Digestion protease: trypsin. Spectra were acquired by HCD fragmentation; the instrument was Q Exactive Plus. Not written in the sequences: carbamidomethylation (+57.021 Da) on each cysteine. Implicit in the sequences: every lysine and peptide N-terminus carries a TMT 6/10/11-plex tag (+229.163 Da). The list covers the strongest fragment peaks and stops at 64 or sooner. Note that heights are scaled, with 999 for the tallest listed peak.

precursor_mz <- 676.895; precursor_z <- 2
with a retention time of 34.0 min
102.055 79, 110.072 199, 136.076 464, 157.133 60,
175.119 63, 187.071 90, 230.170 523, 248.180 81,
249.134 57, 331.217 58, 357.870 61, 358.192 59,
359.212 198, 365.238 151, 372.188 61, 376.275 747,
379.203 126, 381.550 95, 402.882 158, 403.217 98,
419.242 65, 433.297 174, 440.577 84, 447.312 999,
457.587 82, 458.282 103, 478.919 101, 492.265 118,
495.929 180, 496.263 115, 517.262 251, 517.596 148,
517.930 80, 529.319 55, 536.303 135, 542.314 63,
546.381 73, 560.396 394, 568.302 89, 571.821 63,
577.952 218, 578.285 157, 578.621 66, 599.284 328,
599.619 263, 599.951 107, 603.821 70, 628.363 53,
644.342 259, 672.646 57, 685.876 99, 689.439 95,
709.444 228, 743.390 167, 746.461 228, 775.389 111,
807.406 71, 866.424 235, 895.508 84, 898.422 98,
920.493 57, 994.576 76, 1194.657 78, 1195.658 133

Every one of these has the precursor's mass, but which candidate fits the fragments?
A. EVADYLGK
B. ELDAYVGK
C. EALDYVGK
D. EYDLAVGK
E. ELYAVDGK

Option A. Count the b and y ions that match: 12 for A, 5 for B, 5 for C, 5 for D and 5 for E.

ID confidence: 99%
Peak annotations:
102.06	imm E
136.08	imm Y
230.17	whole tag
331.22	a1
359.21	b1
376.28	y1
433.30	y2
458.28	b2
529.32	b3
546.38	y3
644.34	b4
709.44	y4
807.41	b5
895.51	y6
920.49	b6
994.58	y7